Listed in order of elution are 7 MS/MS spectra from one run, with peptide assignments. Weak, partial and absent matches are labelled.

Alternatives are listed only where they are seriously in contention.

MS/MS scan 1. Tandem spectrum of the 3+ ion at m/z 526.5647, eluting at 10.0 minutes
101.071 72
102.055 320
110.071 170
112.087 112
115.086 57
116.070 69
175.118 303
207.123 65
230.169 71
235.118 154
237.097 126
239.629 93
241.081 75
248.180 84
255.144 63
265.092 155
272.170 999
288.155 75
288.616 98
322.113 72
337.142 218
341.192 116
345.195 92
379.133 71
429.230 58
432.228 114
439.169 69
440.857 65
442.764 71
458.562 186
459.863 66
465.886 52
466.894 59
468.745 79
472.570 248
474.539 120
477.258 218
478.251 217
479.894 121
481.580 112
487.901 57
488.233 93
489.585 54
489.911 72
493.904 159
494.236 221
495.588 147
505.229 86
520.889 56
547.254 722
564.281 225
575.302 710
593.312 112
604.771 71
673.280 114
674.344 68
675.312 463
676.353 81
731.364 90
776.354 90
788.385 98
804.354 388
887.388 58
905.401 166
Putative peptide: [TMT6plex]-DSDQETPHS[Phospho]PR
Assignment confidence: secure, 99%
Close rivals: none in contention
Matched intensity: 67%; Bonds covered: 10 of 10; Order not shown by the fragments: none
Assigned peaks: 101.071: imm(Q), 102.055: imm(E), 110.071: imm(H), 112.087: imm(R-NH3), 175.118: y1+, 207.123: int(PH-CO), 230.169: intact tag, 235.118: int(PH), 239.629: y4-H3PO4++, 255.144: y2-NH3+, 272.170: y2+, 288.155: y5-H3PO4++, 288.616: y4++, 337.142: y5++, 341.192: y3-H3PO4+, 345.195: b1+, 432.228: b2+, 439.169: y3+, 478.251: y4-H3PO4+, 493.904: precursor-H3PO4+++, 494.236: precursor-H3PO4+++ 13C, 520.889: precursor-NH3+++, 547.254: b3+, 575.302: y5-H3PO4+, 604.771: b9-H3PO4++, 673.280: y5+, 675.312: b4+, 676.353: y6-H3PO4+, 776.354: a5+, 804.354: b5+, 887.388: b6-H2O+, 905.401: b6+

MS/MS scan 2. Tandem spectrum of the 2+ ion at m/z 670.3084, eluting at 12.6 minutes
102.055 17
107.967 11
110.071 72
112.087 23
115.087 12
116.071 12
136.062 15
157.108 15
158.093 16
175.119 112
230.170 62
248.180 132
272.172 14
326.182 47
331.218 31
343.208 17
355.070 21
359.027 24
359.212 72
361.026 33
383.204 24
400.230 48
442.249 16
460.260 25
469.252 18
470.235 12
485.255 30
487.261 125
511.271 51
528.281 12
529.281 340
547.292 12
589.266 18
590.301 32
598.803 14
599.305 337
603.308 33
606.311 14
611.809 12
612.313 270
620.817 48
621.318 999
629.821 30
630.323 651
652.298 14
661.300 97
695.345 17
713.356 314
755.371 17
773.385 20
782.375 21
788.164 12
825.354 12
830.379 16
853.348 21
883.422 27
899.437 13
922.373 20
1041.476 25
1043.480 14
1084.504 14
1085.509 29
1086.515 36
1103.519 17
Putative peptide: [TMT6plex]-ETS[Phospho]PESGPAR
Assignment confidence: secure, 99%
Close rivals: none in contention
Matched intensity: 55%; Bonds covered: 7 of 9; Order not shown by the fragments: P4-E5, P8-A9
Assigned peaks: 102.055: imm(E), 112.087: imm(R-NH3), 157.108: y1-H2O+, 158.093: y1-NH3+, 175.119: y1+, 230.170: intact tag, 326.182: y3-NH3+, 331.218: a1+, 343.208: y3+, 359.212: b1+, 383.204: y4-NH3+, 400.230: y4+, 442.249: b2-H2O+, 460.260: b2+, 469.252: y5-H2O+, 470.235: y5-NH3+, 487.261: y5+, 529.281: b3-H3PO4+, 621.318: precursor-H3PO4++, 661.300: precursor-H2O++, 695.345: y7-H2O+, 713.356: y7+, 755.371: b5-H3PO4+, 782.375: y8-H3PO4+, 825.354: a5+, 853.348: b5+, 883.422: y9-H3PO4+, 899.437: b7-H3PO4+, 922.373: b6-H2O+

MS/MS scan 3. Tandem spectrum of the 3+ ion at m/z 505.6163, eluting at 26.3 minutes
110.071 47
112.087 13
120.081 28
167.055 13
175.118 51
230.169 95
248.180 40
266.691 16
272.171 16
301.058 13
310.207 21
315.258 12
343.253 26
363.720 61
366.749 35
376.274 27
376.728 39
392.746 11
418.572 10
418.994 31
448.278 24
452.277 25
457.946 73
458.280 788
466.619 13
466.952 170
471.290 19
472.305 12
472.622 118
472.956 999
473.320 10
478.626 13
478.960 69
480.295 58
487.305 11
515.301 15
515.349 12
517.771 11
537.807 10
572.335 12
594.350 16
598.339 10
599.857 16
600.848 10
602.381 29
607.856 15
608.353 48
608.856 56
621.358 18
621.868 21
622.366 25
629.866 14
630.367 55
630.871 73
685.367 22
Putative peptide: [TMT6plex]-LDGTS[Phospho]LSK[TMT6plex]R
Assignment confidence: uncertain, 55%
Close rivals: [TMT6plex]-LDGT[Phospho]SLSK[TMT6plex]R (uncertain, 45%)
Assigned peaks under the best match: 112.087: imm(R-NH3), 175.118: y1+, 230.169: intact tag, 266.691: y2++, 310.207: y3++, 315.258: a1+, 343.253: b1+, 366.749: y4++, 458.280: b2+, 472.956: precursor-H3PO4+++, 480.295: y7-H3PO4++, 487.305: a3+, 515.301: b3+, 515.349: y2-NH3+, 537.807: y8-H3PO4++, 598.339: b4-H2O+, 602.381: y3-NH3+, 685.367: b5-H3PO4+

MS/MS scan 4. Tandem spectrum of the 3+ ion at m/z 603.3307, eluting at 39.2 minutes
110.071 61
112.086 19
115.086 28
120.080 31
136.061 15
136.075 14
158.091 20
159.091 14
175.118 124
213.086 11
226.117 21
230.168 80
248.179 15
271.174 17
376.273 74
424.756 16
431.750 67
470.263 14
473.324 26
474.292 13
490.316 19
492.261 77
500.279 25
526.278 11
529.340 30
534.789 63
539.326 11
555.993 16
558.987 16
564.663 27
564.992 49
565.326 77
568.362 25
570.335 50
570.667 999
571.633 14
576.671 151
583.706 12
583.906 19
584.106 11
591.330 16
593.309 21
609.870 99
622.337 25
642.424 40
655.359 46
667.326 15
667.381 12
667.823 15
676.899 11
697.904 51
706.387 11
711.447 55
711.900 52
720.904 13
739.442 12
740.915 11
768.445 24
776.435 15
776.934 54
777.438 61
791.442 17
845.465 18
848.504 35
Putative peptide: [TMT6plex]-FDTLRHS[Phospho]IAGIIR
Assignment confidence: secure, 99%
Close rivals: none in contention
Matched intensity: 67%; Bonds covered: 8 of 12; Order not shown by the fragments: F1-D2, A9-I12
Assigned peaks: 110.071: imm(H), 112.086: imm(R-NH3), 120.080: imm(F), 158.091: y1-NH3+, 175.118: y1+, 230.168: intact tag, 271.174: y2-NH3+, 424.756: y8-H3PO4++, 431.750: b5++, 492.261: b2+, 500.279: b6++, 529.340: y5+, 534.789: b7-H3PO4++, 570.667: precursor-H3PO4+++, 591.330: b8-H3PO4++, 593.309: b3+, 609.870: y11-H3PO4++, 642.424: y6+, 655.359: b10-H3PO4++, 667.326: b9-NH3++, 667.381: y12-H3PO4++, 667.823: b9-NH3++ 13C, 706.387: b4+, 711.447: y7-H3PO4+, 711.900: b11-H3PO4++, 768.445: b12-H3PO4++, 845.465: b5-NH3+, 848.504: y8-H3PO4+

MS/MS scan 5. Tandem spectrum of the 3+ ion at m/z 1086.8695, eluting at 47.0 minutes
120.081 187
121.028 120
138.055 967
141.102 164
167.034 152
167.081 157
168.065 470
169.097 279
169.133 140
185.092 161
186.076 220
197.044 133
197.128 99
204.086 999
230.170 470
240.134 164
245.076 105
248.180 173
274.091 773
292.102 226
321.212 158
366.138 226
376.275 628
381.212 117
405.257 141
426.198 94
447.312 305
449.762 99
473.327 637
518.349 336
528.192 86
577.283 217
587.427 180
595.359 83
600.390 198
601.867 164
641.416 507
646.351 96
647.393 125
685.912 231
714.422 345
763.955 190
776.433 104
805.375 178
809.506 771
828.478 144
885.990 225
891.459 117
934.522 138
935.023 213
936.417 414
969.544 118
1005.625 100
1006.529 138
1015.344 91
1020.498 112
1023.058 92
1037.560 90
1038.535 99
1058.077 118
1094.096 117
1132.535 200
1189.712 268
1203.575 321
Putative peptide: [TMT6plex]-DMTPMMPVAPSS[Phospho]PETSTPSPVPAPAPK[TMT6plex]
Assignment confidence: uncertain, 50%
Close rivals: [TMT6plex]-DMTPMMPVAPS[Phospho]SPETSTPSPVPAPAPK[TMT6plex] (outside chance, 15%); [TMT6plex]-DMTPMMPVAPSSPETST[Phospho]PSPVPAPAPK[TMT6plex] (outside chance, 10%); [TMT6plex]-DMTPMMPVAPSSPETS[Phospho]TPSPVPAPAPK[TMT6plex] (outside chance, 5%)
Assigned peaks under the best match: 230.170: intact tag, 240.134: int(APA), 321.212: y4++, 376.275: y1+, 381.212: int(PSPV), 405.257: y6++, 473.327: y2+, 577.283: b3+, 595.359: y10++, 641.416: y4+, 805.375: b5+, 809.506: y6+, 936.417: b6+, 1005.625: y8+, 1132.535: b8+, 1189.712: y10+, 1203.575: b9+

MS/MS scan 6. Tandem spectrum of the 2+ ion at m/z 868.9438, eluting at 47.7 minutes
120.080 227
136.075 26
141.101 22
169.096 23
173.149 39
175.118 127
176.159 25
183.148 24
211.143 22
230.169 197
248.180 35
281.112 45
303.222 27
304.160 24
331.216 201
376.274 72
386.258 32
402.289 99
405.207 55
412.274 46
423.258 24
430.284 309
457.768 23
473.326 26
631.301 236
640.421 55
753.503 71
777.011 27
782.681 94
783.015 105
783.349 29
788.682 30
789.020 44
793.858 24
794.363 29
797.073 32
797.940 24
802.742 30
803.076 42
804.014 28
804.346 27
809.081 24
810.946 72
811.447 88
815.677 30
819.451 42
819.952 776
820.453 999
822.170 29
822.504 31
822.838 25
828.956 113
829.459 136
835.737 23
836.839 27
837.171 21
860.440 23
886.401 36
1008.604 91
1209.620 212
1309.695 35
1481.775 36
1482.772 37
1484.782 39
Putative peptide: [TMT6plex]-TVPLLWS[Phospho]PETER
Assignment confidence: secure, 99%
Close rivals: none in contention
Matched intensity: 64%; Bonds covered: 8 of 11; Order not shown by the fragments: P3-L4, W6-S7, P8-E9
Assigned peaks: 175.118: y1+, 183.148: int(PL-CO), 211.143: int(PL), 230.169: intact tag, 303.222: a1+, 304.160: y2+, 331.216: b1+, 402.289: a2+, 405.207: y3+, 412.274: b2-H2O+, 430.284: b2+, 631.301: y5+, 640.421: b4+, 753.503: b5+, 819.952: precursor-H3PO4++, 820.453: precursor-H3PO4++ 13C, 886.401: y7-H3PO4+, 1008.604: b7-H3PO4+, 1209.620: y10-H3PO4+

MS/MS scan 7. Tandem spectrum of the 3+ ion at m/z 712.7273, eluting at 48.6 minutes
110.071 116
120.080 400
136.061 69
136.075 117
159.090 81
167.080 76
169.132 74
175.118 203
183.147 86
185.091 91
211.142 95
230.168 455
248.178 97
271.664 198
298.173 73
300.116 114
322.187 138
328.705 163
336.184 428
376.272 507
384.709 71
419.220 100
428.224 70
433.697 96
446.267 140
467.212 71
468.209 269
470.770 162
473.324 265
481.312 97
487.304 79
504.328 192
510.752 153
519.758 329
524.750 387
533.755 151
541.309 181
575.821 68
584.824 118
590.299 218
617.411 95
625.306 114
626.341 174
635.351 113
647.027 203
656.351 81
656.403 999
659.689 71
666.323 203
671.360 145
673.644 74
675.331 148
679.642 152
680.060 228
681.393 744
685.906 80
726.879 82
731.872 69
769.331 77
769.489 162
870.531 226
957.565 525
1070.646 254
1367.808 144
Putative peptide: [TMT6plex]-RSS[Phospho]EPSILSTLPITGLR
Assignment confidence: uncertain, 60%
Close rivals: [TMT6plex]-RS[Phospho]SEPSILSTLPITGLR (outside chance, 35%)
Assigned peaks under the best match: 167.080: int(PS-H2O), 175.118: y1+, 183.147: int(LP-CO), 185.091: int(PS), 211.142: int(LP), 230.168: intact tag, 271.664: b3-H3PO4++, 298.173: int(PSI), 328.705: y6++, 336.184: b4-H3PO4++, 384.709: b5-H3PO4++, 428.224: b6-H3PO4++, 433.697: b5++, 446.267: y4+, 468.209: b6-H2O++, 470.770: y9-NH3++, 524.750: b7-H2O++, 533.755: b7++, 541.309: b8-H3PO4++, 584.824: b9-H3PO4++, 590.299: b8++, 635.351: b10-H3PO4++, 656.403: y6+, 671.360: b4-H3PO4+, 675.331: b10-H2O++, 680.060: precursor-H3PO4+++, 731.872: b11-H2O++, 769.331: b4+, 769.489: y7+, 870.531: y8+, 957.565: y9+, 1070.646: y10+, 1367.808: y13+

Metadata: Organism(s): Danio rerio. Liver lysis in 8 M urea, trypsin digestion, TMT labelling and pooling, high-pH reverse-phase fractionation into 6 fractions, IMAC phosphopeptide enrichment; nanoLC (EASY-nLC 1000) Q Exactive Plus DDA, HCD. The sample: material: liver; extract: IMAC phosphopeptide enrichment; tmt mix: wild type and elovl6 knockout livers. Proteolytic enzyme: trypsin. Run on Q Exactive Plus, fragmented with HCD.